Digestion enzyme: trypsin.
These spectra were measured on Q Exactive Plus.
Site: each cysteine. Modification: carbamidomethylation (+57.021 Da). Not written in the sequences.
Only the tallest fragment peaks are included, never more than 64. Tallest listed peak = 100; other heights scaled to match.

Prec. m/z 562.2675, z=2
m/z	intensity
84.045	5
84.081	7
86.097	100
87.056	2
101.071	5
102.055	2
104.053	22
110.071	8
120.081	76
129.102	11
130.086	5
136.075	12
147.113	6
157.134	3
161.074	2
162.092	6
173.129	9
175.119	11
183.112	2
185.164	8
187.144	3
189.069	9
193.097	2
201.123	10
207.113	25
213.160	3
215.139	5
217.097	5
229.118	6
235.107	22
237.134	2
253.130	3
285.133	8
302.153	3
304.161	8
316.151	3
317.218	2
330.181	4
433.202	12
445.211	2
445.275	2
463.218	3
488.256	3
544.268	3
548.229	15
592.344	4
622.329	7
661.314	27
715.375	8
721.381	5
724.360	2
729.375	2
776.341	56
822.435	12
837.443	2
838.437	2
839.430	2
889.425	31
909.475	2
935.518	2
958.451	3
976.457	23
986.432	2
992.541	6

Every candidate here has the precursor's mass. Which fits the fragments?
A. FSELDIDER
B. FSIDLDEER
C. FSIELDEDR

Option B. Totals of matched b and y ions: 6 for A, 11 for B and 6 for C.

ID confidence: 99%
Assigned peaks: {"86.097": "immonium L/I", "120.081": "immonium F", "776.341": "y6", "889.425": "y7", "661.314": "y5", "207.113": "a2", "976.457": "y8", "235.107": "b2", "548.229": "y4", "433.202": "y3", "175.119": "y1", "201.123": "int. SI", "173.129": "int. SI-CO", "304.161": "y2", "229.118": "int. ID", "84.045": "immonium E-H2O", "217.097": "b2-H2O", "330.181": "b3-H2O", "958.451": "y8-H2O", "463.218": "b4", "316.151": "int. SID", "445.211": "y7^2", "183.112": "int. SI-H2O", "102.055": "immonium E"}
Apparently also in the isolation window: MGLTEFQAVK (2+, m/z 562.29): y1 147.113, b2 189.069, b3 302.153, y3 317.218, y4 445.275, y5 592.344, y7 822.435, y8 935.518, y9 992.541